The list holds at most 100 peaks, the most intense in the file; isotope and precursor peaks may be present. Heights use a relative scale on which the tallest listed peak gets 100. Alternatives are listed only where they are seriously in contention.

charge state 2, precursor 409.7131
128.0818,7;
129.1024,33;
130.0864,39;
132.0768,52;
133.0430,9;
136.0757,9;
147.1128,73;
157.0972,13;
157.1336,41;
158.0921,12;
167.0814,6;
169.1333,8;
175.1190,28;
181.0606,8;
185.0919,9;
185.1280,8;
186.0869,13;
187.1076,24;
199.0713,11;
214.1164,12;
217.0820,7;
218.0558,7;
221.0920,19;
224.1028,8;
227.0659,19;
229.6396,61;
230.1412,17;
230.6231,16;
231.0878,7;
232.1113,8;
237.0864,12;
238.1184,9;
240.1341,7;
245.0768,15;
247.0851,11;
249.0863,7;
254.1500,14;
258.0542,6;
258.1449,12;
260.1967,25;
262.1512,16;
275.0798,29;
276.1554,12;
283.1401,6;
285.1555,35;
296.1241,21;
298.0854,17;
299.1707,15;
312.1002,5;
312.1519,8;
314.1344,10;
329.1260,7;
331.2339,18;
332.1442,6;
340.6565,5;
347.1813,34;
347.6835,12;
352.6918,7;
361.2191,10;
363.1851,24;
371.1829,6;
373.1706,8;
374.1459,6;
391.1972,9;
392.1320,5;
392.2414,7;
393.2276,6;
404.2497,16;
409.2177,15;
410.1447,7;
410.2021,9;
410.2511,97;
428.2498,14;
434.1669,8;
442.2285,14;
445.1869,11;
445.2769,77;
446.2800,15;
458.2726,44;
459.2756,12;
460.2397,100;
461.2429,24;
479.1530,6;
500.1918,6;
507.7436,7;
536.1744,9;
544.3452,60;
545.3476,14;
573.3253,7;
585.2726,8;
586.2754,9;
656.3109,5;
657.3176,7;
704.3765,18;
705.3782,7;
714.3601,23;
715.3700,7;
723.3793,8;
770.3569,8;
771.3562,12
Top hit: NC[+57.0215]VNAIK [very high]
PTMs: carbamidomethylation on C2
Matched intensity: 30%
Neutral mass: 817.412 Da
Stretches of unproven order: none
Ions assigned: 147.1128 y(1) | 260.1967 y(2) | 331.2339 y(3) | 445.2769 y(4) | 544.3452 y(5) | 704.3765 y(6) | 352.6918 y(6) 2+ | 275.0798 b(2) | 374.1459 b(3) | 129.1024 y(1)-H2O | 130.0864 y(1)-NH3 | 428.2498 y(4)-NH3 | 258.0542 b(2)-NH3 | 247.0851 a(2) | 285.1555 internal VNA | 299.1707 internal NAI | 445.1869 internal C[+57.0215]VNA | 133.0430 Imm-C(cam) | 446.2800 y(4) isotope | 545.3476 y(5) isotope | 705.3782 y(6) isotope

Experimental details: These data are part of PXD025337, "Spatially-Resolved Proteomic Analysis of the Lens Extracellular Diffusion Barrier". The sample was prepared from Bos taurus. Recorded for this sample: material: lens cortex (laser capture microdissected). Protein digestion was performed with trypsin. Spectra from Q Exactive Plus, fragmentation method HCD.